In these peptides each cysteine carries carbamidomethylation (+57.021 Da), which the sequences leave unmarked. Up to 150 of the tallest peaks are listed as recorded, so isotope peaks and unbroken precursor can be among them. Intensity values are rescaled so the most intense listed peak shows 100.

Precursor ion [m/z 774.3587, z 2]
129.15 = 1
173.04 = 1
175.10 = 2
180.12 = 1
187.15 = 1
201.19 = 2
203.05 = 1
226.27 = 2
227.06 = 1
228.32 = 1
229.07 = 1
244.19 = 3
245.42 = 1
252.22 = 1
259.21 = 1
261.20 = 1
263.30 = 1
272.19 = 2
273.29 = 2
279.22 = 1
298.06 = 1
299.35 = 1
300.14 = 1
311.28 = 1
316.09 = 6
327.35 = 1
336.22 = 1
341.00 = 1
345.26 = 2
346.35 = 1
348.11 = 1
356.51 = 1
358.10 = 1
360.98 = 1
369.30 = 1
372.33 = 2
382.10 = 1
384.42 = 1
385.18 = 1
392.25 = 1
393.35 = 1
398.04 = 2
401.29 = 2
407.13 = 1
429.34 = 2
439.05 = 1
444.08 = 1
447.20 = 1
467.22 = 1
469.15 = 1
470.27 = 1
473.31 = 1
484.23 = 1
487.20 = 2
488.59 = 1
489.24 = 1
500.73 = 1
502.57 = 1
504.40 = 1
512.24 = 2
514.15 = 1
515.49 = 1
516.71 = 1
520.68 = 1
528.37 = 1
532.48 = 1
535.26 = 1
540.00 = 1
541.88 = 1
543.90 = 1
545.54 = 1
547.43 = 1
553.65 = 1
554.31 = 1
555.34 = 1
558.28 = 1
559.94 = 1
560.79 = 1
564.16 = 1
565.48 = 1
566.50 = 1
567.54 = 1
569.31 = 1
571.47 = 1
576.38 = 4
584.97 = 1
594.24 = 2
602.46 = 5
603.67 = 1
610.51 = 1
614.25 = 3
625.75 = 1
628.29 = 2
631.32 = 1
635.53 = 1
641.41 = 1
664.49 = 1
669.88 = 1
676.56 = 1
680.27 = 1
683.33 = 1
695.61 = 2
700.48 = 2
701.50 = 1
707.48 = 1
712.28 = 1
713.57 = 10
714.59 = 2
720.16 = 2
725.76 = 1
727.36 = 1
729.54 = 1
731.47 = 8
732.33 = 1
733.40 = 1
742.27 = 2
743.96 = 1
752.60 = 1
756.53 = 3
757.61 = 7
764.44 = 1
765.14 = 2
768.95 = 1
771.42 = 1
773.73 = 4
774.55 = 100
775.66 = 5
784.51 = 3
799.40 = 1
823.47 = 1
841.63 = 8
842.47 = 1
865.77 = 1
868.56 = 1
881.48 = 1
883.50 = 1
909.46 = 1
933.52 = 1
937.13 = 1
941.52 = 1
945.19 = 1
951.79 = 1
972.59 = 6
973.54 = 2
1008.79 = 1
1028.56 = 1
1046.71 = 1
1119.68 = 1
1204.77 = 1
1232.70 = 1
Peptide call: AEDLM[Oxidation]MGAPAEATPK
Confidence: 98%
Calculated monoisotopic mass: 1546.7007 Da; Share of listed intensity explained: 21%; Species: Methylorubrum extorquens; Order not shown by the fragments: A1-E2, P9-A10, E11-A12, P14-K15
Matched peaks:
mz,ion
244.19,y2
345.26,y3
545.54,y5
713.57,y7
784.51,y8
841.63,y9
972.59,y10
1119.68,y11
1232.70,y12
201.19,b2
316.09,b3
429.34,b4
576.38,b5
707.48,b6
764.44,b7
129.15,y1-18
226.27,y2-18
327.35,y3-18
528.37,y5-17
298.06,b3-18
558.28,b5-18
173.04,a2
401.29,a4
714.59,y7 13C
842.47,y9 13C
973.54,y10 13C

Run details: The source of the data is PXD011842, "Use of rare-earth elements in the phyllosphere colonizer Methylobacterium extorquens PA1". The specimen is from Methylorubrum extorquens PA1. Conditions of this sample: strain: PA1; material: bacterial cells. The peptides result from digestion with trypsin. Run on Orbitrap Fusion, fragmented with HCD. Fragment m/z values are accurate only to about 0.5.